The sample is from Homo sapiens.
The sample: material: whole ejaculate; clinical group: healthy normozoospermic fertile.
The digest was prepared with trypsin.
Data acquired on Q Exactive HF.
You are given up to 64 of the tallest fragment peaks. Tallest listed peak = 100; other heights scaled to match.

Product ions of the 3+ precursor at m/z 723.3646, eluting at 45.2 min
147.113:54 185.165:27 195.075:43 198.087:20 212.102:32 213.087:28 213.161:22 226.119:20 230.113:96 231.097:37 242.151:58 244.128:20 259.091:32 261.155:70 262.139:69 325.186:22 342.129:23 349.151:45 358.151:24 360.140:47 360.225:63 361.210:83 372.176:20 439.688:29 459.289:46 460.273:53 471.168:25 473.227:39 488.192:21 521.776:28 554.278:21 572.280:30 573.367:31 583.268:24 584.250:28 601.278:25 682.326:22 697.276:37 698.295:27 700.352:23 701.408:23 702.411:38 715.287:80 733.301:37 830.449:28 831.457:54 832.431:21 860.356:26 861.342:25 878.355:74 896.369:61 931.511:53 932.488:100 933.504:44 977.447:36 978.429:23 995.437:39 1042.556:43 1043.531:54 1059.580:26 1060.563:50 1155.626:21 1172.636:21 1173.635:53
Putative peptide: TQGGSQSSYVLQTEELVVN[+0.9840]K - fairly high, 90%
Modified residues: deamidation on N19
Monoisotopic mass: 2167.0645 Da
Mass error: +3.5 ppm
Intensity explained: 63%
Bonds covered: 13 of 19
Precursor neutral mass: 2167.072 Da
Stretches of unproven order: T1-Q2, G3-S8
Peak identities:
147.11  y1
262.14  y2
361.21  y3
460.27  y4
573.37  y5
702.41  y6
831.46  y7
932.49  y8
1060.56  y9
1173.64  y10
230.11  b2
733.30  b8
896.37  b9
995.44  b10
244.13  y2-H2O
1042.56  y9-H2O
1043.53  y9-NH3
521.78  y9-H2O²⁺
1155.63  y10-H2O
212.10  b2-H2O
213.09  b2-NH3
715.29  b8-H2O
878.36  b9-H2O
977.45  b10-H2O
978.43  b10-NH3
185.17  internal VL-CO
213.16  internal VL
231.10  internal TE
242.15  internal LQ
259.09  internal EE
342.13  internal TEE-H2O
360.14  internal TEE
372.18  internal EEL
473.23  internal TEEL